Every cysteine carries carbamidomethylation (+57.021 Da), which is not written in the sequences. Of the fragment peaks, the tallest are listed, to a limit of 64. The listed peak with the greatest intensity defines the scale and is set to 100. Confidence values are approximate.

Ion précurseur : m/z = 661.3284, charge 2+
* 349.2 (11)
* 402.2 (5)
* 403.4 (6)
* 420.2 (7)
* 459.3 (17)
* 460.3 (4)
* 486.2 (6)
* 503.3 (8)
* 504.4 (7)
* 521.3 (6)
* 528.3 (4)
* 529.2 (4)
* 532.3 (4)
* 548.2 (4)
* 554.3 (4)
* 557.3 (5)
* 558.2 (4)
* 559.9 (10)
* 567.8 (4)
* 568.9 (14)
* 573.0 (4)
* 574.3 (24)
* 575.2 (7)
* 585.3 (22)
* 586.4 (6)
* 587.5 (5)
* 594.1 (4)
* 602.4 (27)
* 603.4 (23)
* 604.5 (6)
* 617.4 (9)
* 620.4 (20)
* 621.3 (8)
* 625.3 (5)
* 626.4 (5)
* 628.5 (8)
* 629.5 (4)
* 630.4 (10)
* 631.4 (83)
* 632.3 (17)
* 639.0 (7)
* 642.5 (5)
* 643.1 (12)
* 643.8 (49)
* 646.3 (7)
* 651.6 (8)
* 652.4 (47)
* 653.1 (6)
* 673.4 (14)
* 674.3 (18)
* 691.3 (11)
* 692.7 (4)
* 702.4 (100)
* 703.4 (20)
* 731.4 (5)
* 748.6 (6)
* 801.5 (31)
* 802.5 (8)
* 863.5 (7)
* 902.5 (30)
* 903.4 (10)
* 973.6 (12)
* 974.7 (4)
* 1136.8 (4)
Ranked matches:
#1 ANYATVAGN[+0.9840]GNLR, 0.95
Modified residues: deamidation on N9 | Formula: C55H88N18O20 | Calculated mass: 1320.6422 Da | Mass error: +0.0 ppm | Bond coverage: 8 of 12 | Neutral mass: 1320.642 Da | Order not fixed by the main ion series: A1-N2, G10-R13
Peak identities:
* 349.2 (11) b3
* 402.2 (5) unassigned
* 403.4 (6) unassigned
* 420.2 (7) b4
* 459.3 (17) y4
* 460.3 (4) y4 isotope
* 486.2 (6) unassigned
* 503.3 (8) b5-H2O
* 504.4 (7) unassigned
* 521.3 (6) b5
* 528.3 (4) unassigned
* 529.2 (4) unassigned
* 532.3 (4) unassigned
* 548.2 (4) unassigned
* 554.3 (4) unassigned
* 557.3 (5) y5-NH3
* 558.2 (4) unassigned
* 559.9 (10) y11-H2O 2+
* 567.8 (4) unassigned
* 568.9 (14) y11 2+
* 573.0 (4) unassigned
* 574.3 (24) y5
* 575.2 (7) y5 isotope
* 585.3 (22) unassigned
* 586.4 (6) unassigned
* 587.5 (5) unassigned
* 594.1 (4) unassigned
* 602.4 (27) b6-H2O
* 603.4 (23) unassigned
* 604.5 (6) unassigned
* 617.4 (9) unassigned
* 620.4 (20) b6
* 621.3 (8) b6 isotope
* 625.3 (5) unassigned
* 626.4 (5) unassigned
* 628.5 (8) unassigned
* 629.5 (4) unassigned
* 630.4 (10) unassigned
* 631.4 (83) y6
* 632.3 (17) y6 isotope
* 639.0 (7) unassigned
* 642.5 (5) unassigned
* 643.1 (12) unassigned
* 643.8 (49) unassigned
* 646.3 (7) unassigned
* 651.6 (8) unassigned
* 652.4 (47) precursor-H2O 2+
* 653.1 (6) unassigned
* 673.4 (14) b7-H2O
* 674.3 (18) b7-NH3
* 691.3 (11) b7
* 692.7 (4) unassigned
* 702.4 (100) y7
* 703.4 (20) y7 isotope
* 731.4 (5) b8-NH3
* 748.6 (6) unassigned
* 801.5 (31) y8
* 802.5 (8) y8 isotope
* 863.5 (7) b9
* 902.5 (30) y9
* 903.4 (10) unassigned
* 973.6 (12) y10
* 974.7 (4) y10 isotope
* 1136.8 (4) unassigned

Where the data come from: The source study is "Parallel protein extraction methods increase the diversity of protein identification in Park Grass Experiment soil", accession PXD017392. Sample conditions: organism: uncultivated soil bacteria; material: soil (bacterial protein); setting: grassland soil, untreated control area, 5-10 cm depth. The digestion used trypsin. The measurements were made on LTQ Orbitrap. Fragment masses are of low resolution, good to about 0.5 m/z.